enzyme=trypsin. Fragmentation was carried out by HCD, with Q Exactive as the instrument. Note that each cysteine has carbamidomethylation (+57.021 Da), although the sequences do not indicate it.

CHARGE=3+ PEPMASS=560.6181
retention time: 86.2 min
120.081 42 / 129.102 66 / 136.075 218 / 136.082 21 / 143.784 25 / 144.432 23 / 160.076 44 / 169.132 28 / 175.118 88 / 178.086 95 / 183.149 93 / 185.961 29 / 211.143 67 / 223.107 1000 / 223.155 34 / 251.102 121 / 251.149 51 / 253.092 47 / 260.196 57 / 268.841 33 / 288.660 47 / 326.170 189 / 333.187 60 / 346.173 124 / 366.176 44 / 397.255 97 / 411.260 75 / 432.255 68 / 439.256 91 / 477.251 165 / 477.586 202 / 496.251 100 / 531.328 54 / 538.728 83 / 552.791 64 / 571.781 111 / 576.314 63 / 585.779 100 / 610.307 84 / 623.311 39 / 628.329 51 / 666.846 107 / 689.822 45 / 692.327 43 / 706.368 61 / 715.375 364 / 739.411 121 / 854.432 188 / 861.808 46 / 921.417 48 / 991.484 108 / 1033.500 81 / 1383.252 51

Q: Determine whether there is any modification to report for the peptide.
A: Yes. Present: formylation on S8.

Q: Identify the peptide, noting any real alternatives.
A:
1. SYPLDIHS[Formyl]VQDHLK: good, 90%

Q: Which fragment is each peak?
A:
y1-18 129.102
imm(Y) 136.075
PL-28 internal 183.149
PL internal 211.143
a2 223.107
IH-28 internal 223.155
b2 251.102
IH internal 251.149
HS[Formyl] internal 253.092
y2 260.196
PLD internal 326.170
DIH internal 366.176
y3 397.255
PLDI internal 439.256
y12^3+ 477.251
y12^3+ isotope 477.586
y8^2+ 496.251
y9^2+ 552.791
PLDIH internal 576.314
y10^2+ 610.307
y5-17 623.311
y11^2+ 666.846
y12-18^2+ 706.368
y12^2+ 715.375
y6 739.411
y7 854.432
y8 991.484